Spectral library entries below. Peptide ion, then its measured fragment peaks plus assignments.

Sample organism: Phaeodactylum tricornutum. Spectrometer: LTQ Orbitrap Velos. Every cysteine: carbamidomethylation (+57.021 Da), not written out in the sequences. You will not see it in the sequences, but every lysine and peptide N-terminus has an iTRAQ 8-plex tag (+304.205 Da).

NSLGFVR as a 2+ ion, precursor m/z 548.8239
110.071 3
112.087 3 R-NH3 immonium
129.102 4
136.075 8
139.086 4
141.094 5
143.100 5
143.109 4
145.100 5
145.109 6
149.116 4
157.098 4
158.081 7
158.092 8 y1-NH3
159.104 5
161.111 10
162.094 5
163.111 4
175.119 52 y1
201.183 15
203.184 10
219.194 13
221.194 7
223.201 4
228.179 4
229.182 14
257.161 9 y2-NH3
274.187 5 y2
305.215 4 cleaved tag
419.254 12 b1
440.766 10
451.316 10
461.250 3 y4-NH3
478.277 9 y4
502.329 5
506.283 10 b2
521.332 3
530.363 3
539.816 8 precursor-H2O++
540.309 16 precursor-NH3++
584.692 3
591.362 8 y5
619.369 5 b3
675.389 3
676.390 20 b4
678.395 16 y6
748.903 3
775.411 5
792.437 100
794.500 11
795.464 9 a5
823.458 25 b5
874.449 3
876.452 5
878.455 13
922.529 8 b6
930.518 3
935.524 3
936.526 4
948.526 13
950.534 23
952.541 31
954.542 25
956.547 15
Assignment confidence: 0.99

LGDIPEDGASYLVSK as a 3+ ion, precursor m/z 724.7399
136.076 78 Y immonium
143.099 4
145.102 4
201.183 13
203.183 8
219.193 24
221.195 10
227.102 4 int. PE
251.103 4 int. SY
273.619 4
305.212 4 cleaved tag
342.131 8 int. PED
399.150 16 int. PEDG
418.295 6 b1
451.315 45 y1
470.187 6 int. PEDGA
522.776 5
537.345 6
538.347 100 y2
539.209 18
544.310 6
551.289 35
557.219 6 int. PEDGAS
557.320 7
564.401 5
578.308 4
586.806 23
590.342 16 b3
595.349 5
595.850 8
596.350 14
612.313 5
621.318 25
630.323 16
636.415 5
637.416 93 y3
681.408 7
688.856 9
702.373 6
702.850 10
703.426 87 b4
709.149 5
717.741 5
735.393 5 y11++
750.499 42 y4
769.070 4
815.461 10
913.561 11 y5
929.520 11 b6
1000.600 11 y6
1044.549 11 b7
1052.908 4
1101.576 10 b8
1119.543 4
1172.606 17 b9
1225.669 4 y9-H2O
1241.628 64 b10-H2O
1259.640 28 b10
1404.703 4 b11-H2O
1422.707 19 b11
1535.774 4 b12
1817.744 11
1859.936 5
1962.352 6
Assignment confidence: 0.99

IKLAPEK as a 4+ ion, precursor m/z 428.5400
110.071 3
141.093 6
141.102 4
143.100 3
145.100 4
145.109 4
147.110 4
149.045 4
153.106 8
153.111 8
157.097 9
158.081 8
159.104 7
160.088 4
161.111 13
162.095 4
163.098 9
163.111 4
199.108 6 int. PE-CO
201.183 10
203.184 6
205.190 2
208.953 26
219.194 12
221.194 6
227.103 5 int. PE
274.689 8
284.201 3
305.204 8
305.215 9 cleaved tag
318.922 10
319.698 5
323.216 3
330.203 3 y3-H2O++
339.209 35 y3++
341.018 30
359.029 30
369.258 7
374.726 2 y4++
382.248 2
388.285 4
411.803 4
418.294 7 b1
425.300 6
425.800 100 b2++
435.323 3
442.268 4
451.316 28 y1
461.298 4
468.345 7
481.843 3
482.342 45 b3++
503.861 5
517.860 30 b4++
546.863 10
548.369 8
550.380 2
562.346 4 y2-H2O
569.373 3
574.382 2
580.358 15 y2
582.383 3
677.411 45 y3
748.449 3 y4
Assignment confidence: 0.99

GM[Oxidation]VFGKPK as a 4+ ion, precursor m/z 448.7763
109.076 14
143.099 5
143.109 5
145.100 11
145.109 6
153.106 7
153.111 13
157.097 7
158.081 4
159.104 5
161.111 5
162.114 6
163.098 6
163.111 3
201.183 17
203.183 4
205.097 4 int. FG
219.117 3
219.194 17
255.138 29
258.676 12
274.187 4
274.688 38 y2++
290.675 5
304.671 5
305.205 8
305.215 13 cleaved tag
332.209 5
362.234 58 b1
388.286 11
394.245 4
417.275 6
432.778 4 precursor-CH4SO++++
445.271 9 b2-CH4SO
451.316 29 y1
473.302 4
490.328 16 int. GK
490.837 6 y3++
508.269 4
509.268 89 b2
516.342 4
518.321 5
518.846 8
519.348 63 y4++
544.337 6 b3-CH4SO
547.364 5
548.369 100 y2
580.341 13 a3
590.869 6
592.383 4
592.882 38 y5++
607.335 4
608.336 52 b3
608.867 3
622.867 8 b6++
637.397 14 int. FGK
642.417 12 y6++
733.487 5
765.454 6
819.506 4
829.450 4
880.554 6
895.590 7
1042.667 4
Assignment confidence: 0.99

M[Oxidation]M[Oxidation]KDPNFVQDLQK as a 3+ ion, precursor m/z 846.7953
145.101 11
145.110 18
147.110 11
201.183 47
203.184 18
219.194 44
221.195 14
273.617 10
305.204 8
388.250 8
451.315 21 y1
452.248 15 b1
509.810 19
510.304 11
541.303 11
541.807 91
562.347 14 y2-NH3
573.806 67 b4++
656.911 9
692.460 25 y3
706.891 9
720.887 15
756.423 9
770.426 19
778.406 9
793.394 27
802.427 16 b8++
802.918 11 b8++ isotope
804.132 42
807.487 24 y4
812.979 9
814.719 32
819.787 10
825.134 13
825.463 100 precursor-CH4SO+++
841.126 23 precursor-NH3+++
841.781 9
859.955 9
891.966 29
918.521 9 y5-NH3
923.972 17 b10++
935.543 35 y5
1034.621 21 y6
1053.594 29
1069.462 14
1077.087 17
1082.616 10 b4-CH4SO
1085.589 38
1088.596 9
1117.587 20
1125.635 9
1128.620 11 b4-H2O
1129.085 8
1129.614 11 b4-H2O isotope
1146.603 9 b4
1165.649 10
1197.136 8
1386.212 8
1392.775 69 y9
1817.708 21
1823.844 8
1859.943 11
1924.947 9
1961.797 28
Assignment confidence: 0.99